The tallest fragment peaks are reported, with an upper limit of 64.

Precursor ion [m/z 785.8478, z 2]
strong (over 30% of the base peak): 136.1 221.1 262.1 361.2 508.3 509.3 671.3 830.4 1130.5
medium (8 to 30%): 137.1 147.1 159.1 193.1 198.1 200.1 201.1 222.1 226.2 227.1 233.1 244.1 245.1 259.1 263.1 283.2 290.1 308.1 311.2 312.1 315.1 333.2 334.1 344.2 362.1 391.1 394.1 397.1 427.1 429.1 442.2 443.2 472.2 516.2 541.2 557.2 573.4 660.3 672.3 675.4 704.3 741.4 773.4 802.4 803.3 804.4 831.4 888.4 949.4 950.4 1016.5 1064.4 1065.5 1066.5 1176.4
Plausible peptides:
* YGSAQDFMYFVDK [almost certain, 99%]
PTMs: none
Chemical formula: C73H99N15O22S
Mass error: +0.0 ppm
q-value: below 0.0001
From protein: 1,4-alpha-glucan branching enzyme GlgB (glgB, Q114I1)
Protein positions: 338-350
Taxon: Trichodesmium erythraeum
Observed mass: 1569.681 Da
Annotation: 147.1 is y1 | 262.1 is y2 | 361.2 is y3 | 508.3 is y4 | 671.3 is y5 | 802.4 is y6 | 949.4 is y7 | 1064.4 is y8 | 704.3 is y12^2+ | 221.1 is b2 | 308.1 is b3 | 244.1 is y2-H2O | 344.2 is y3-NH3 | 290.1 is b3-H2O | 193.1 is a2 | 672.3 is y5 isotope

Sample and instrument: The sample derives from Trichodesmium erythraeum IMS101. Sample details: strain: IMS101. Proteins were digested with trypsin. Acquired on Orbitrap Fusion. Low-resolution MS/MS; allow 0.5 m/z on fragment masses.